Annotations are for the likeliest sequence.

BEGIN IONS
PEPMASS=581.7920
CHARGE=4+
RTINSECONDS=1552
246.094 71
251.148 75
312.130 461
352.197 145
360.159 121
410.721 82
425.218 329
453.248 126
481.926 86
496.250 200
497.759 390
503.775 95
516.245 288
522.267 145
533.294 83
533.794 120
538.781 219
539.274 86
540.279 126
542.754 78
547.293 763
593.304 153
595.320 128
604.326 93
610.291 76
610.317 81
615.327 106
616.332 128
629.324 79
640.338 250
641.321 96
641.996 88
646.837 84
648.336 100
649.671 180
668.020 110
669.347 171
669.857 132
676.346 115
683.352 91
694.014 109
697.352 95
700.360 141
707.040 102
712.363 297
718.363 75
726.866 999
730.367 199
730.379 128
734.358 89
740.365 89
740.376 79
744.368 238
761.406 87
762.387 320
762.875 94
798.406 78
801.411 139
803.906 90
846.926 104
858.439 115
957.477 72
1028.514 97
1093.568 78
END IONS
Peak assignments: {"y5": 516.245, "y6": 629.324, "y7": 730.379, "y8": 801.411, "y15+++": 539.274, "y17+++": 610.317, "b3": 312.130, "b4": 425.218, "b5": 496.250, "b6": 610.291, "b9++": 497.759, "b10": 1093.568, "b10++": 547.293, "b12++": 669.347, "b13++": 726.866, "b14++": 762.387, "y7-H2O": 712.363, "b10-NH3++": 538.781, "b13-NH3++": 718.363, "internal TLH": 352.197, "internal PFD": 360.159, "internal TLHT": 453.248}
ID: SSHIANVERVPFDAATLHTSTA (probable, 90%)
Modified residues: none | Monoisotopic mass: 2323.1557 Da | Backbone bonds with an ion: 13 of 21 | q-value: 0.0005

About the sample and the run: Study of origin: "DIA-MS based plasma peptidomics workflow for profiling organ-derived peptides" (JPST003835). The sample originates from Mus musculus. Conditions of this sample: material: plasma; extract: endogenous peptide extract. The peptides under study were measured in the absence of a protease digestion step. Acquisition instrument: timsTOF HT.